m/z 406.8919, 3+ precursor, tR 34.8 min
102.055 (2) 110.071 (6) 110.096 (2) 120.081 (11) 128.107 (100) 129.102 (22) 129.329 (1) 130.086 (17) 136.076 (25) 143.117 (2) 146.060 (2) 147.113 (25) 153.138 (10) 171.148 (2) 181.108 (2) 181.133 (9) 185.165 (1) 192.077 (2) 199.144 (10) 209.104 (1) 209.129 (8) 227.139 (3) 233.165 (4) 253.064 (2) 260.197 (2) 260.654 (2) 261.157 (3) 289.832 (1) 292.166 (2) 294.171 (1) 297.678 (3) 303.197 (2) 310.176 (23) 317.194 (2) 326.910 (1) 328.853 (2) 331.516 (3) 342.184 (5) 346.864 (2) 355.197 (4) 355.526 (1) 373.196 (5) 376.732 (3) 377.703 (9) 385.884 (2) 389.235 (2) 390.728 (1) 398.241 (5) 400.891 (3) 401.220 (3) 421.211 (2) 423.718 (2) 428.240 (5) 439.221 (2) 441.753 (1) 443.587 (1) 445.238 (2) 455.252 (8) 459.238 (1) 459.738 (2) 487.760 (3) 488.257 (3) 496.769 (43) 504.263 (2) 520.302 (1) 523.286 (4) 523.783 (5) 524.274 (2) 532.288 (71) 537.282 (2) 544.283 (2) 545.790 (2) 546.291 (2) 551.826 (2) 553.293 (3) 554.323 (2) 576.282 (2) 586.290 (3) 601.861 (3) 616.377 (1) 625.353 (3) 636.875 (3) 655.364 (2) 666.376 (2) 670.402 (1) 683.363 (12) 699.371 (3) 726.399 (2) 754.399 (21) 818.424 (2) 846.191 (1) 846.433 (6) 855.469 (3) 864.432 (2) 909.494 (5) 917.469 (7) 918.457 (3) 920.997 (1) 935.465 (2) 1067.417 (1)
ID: [Acetyl]-LAHRLFEYK
Estimated confidence: 99%
Theoretical neutral mass: 1217.6557 Da | Precursor mass error: -1.5 ppm | Share of listed intensity explained: 69% | Cleavages seen: 8 of 8 | Protein: Glutathione reductase, mitochondrial (GSR, P00390) | Measured neutral mass: 1217.654 Da | Residues whose order the peaks leave open: none
Marked peaks: {"immonium E": 102.055, "immonium H": 110.071, "immonium F": 120.081, "a1": 128.107, "y1-H2O": 129.102, "y1-NH3": 130.086, "immonium Y": 136.076, "y1": 147.113, "int AH-CO": 181.108, "a2": 199.144, "int AH": 209.104, "b2-H2O": 209.129, "b2": 227.139, "b4²⁺": 260.654, "y2-H2O": 292.166, "y2": 310.176, "b5²⁺": 317.194, "y7³⁺": 331.516, "y8³⁺": 355.197, "b6²⁺": 390.728, "precursor-H2O³⁺": 400.891, "precursor-NH3³⁺": 401.220, "y3-H2O": 421.211, "y6²⁺": 428.240, "y3": 439.221, "b7²⁺": 455.252, "y7-H2O²⁺": 487.760, "y7-NH3²⁺": 488.257, "y7²⁺": 496.769, "b4": 520.302, "y8-H2O²⁺": 523.286, "y8-H2O²⁺ iso1": 523.783, "y8²⁺": 532.288, "int HRLF": 554.323, "y4": 586.290, "y5": 699.371, "y6": 855.469, "b7": 909.494}

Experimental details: Sample from Homo sapiens. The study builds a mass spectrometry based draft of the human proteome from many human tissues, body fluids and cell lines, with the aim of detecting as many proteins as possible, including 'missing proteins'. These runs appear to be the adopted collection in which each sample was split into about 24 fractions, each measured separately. The digestion used trypsin. Fragment ions were generated by HCD.